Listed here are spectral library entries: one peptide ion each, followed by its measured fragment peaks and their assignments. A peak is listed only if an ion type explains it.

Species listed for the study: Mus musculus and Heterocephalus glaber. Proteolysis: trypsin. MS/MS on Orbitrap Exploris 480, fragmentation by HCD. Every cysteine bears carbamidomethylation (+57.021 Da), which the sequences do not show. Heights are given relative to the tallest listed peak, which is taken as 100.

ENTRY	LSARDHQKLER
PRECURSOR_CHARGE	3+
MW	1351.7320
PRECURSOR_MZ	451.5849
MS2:
{110.0715, 27%} "Imm-H" / {175.1192, 66%} "y1" / {304.1656, 17%} "y2"
{328.1977, 20%} "y5-H2O(2+)" / {328.6887, 20%} "y5-NH3(2+)" / {405.7322, 50%} "y6(2+)"
{417.2460, 74%} "y3" / {430.2047, 43%} "internal SARD" / {445.5857, 31%} "prec-H2O(3+)"
{543.2928, 57%} "b5" / {545.3396, 73%} "y4" / {611.3257, 19%} "y10-H2O(2+)"
{611.8212, 19%} "y10-NH3(2+)" / {620.3321, 100%} "y10(2+)" / {673.4001, 40%} "y5"
{680.3514, 49%} "b6" / {810.4630, 41%} "y6"
END
Probability correct: 99%

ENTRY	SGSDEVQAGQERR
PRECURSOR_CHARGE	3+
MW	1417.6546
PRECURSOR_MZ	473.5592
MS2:
{117.0661, 35%} "a2" / {145.0613, 42%} "b2" / {175.1196, 30%} "y1"
{203.0671, 13%} "internal SD" / {245.0785, 8%} "internal DE" / {323.1754, 9%} "y5(2+)"
{331.2227, 18%} "y2" / {332.1092, 13%} "internal SDE" / {358.6934, 30%} "y6(2+)"
{414.2052, 11%} "y7-NH3(2+)" / {422.7221, 48%} "y7(2+)" / {467.5594, 8%} "prec-H2O(3+)"
{527.7720, 30%} "y9-H2O(2+)" / {536.7782, 100%} "y9(2+)" / {571.2963, 8%} "y4-NH3"
{594.2911, 85%} "y10(2+)" / {628.3173, 18%} "y5-NH3" / {628.8069, 10%} "y11-H2O(2+)"
{637.8074, 91%} "y11(2+)" / {657.3198, 11%} "y12-H2O(2+)" / {666.3170, 81%} "y12(2+)"
{699.3506, 20%} "y6-NH3" / {827.4107, 13%} "y7-NH3" / {844.4396, 9%} "y7"
END
Probability correct: 99%